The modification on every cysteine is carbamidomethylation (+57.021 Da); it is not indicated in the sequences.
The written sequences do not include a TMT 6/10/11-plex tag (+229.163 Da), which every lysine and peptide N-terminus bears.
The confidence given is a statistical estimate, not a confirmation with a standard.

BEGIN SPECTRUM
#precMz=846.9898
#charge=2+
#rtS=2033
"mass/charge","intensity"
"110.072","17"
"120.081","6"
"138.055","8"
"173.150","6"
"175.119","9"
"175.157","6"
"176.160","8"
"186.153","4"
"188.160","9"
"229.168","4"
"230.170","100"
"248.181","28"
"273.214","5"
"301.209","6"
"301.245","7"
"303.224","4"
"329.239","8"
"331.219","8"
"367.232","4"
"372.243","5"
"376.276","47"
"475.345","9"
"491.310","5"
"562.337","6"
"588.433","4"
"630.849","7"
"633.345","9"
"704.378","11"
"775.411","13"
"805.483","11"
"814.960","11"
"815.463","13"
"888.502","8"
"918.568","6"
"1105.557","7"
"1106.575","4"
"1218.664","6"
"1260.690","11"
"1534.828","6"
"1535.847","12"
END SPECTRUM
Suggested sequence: TSGGTAALGCLVK
P(correct): 99%
PTMs: only the fixed ones; Elemental formula: C67[13C]8H131N17[15N]2O22S; Theoretical neutral mass: 1691.9646 Da; Mass error: +0.3 ppm; Cleavages seen: 8 of 12; Measured neutral mass: 1691.965 Da; Order not shown by the fragments: S2-T5, G9-C10
Peak identities: {"230.170": "intact tag", "376.276": "y1", "775.411": "b7", "704.378": "b6", "805.483": "y5", "633.345": "b5", "475.345": "y2", "331.219": "b1", "888.502": "b8", "1105.557": "b10", "918.568": "y6", "588.433": "y3", "303.224": "a1"}

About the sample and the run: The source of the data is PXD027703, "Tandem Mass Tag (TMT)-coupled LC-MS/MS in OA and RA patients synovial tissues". Organism of origin: Homo sapiens. Recorded for this sample: run type: fraction series; material: synovial tissue; mixed groups: rheumatoid arthritis pools and osteoarthritis pools; extract: high pH reversed-phase peptide fraction. The sample was digested using trypsin. The mass spectrometer used was Q Exactive, with HCD as the fragmentation method.